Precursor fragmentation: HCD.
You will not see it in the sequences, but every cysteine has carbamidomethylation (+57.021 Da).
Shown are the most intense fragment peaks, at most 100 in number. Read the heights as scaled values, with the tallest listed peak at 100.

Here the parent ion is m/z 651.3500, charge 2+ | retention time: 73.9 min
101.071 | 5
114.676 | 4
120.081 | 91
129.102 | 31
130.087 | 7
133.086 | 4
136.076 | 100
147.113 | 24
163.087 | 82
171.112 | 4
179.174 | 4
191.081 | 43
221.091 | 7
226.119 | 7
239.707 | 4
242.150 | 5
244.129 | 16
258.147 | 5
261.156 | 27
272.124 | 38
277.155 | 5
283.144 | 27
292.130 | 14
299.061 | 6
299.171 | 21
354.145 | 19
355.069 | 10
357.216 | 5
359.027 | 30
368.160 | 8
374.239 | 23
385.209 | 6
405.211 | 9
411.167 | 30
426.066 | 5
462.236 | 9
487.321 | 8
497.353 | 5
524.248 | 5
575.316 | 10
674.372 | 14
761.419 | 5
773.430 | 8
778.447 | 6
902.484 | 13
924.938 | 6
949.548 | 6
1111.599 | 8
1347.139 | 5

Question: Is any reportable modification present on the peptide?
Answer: Yes, it has carbamylation on the N-terminus.

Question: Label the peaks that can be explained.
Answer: y1 +K = 147.113, y2 +N = 261.156, y3 +L = 374.239, y4 +I = 487.321, y6 +QY = 778.447, y9 +YGL = 1111.599, b1 +[Carbamyl]-F = 191.081, b2 +Y = 354.145, b3 +G = 411.167, b4 +L = 524.248, y1-H2O = 129.102, y1-NH3 = 130.087, y2-NH3 = 244.129, y3-NH3 = 357.216, y6-NH3 = 761.419, a1 = 163.087, int. GL = 171.112, int. YG = 221.091, int. LQ = 242.150, int. YI = 277.155, int. QY = 292.130, int. GLQ = 299.171, int. LQY = 405.211, int. YGLQ = 462.236, Imm-Q = 101.071, Imm-F = 120.081, Imm-Y = 136.076

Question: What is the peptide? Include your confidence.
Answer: [Carbamyl]-FYGLQYILNK (very high, 99%)

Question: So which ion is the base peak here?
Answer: The peak at m/z 136.076 comes from Imm-Y, that is, the immonium ion of tyrosine.

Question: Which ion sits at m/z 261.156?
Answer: The annotation at m/z 261.156 is y2, which stands for the last 2 residues (NK), charge 1+.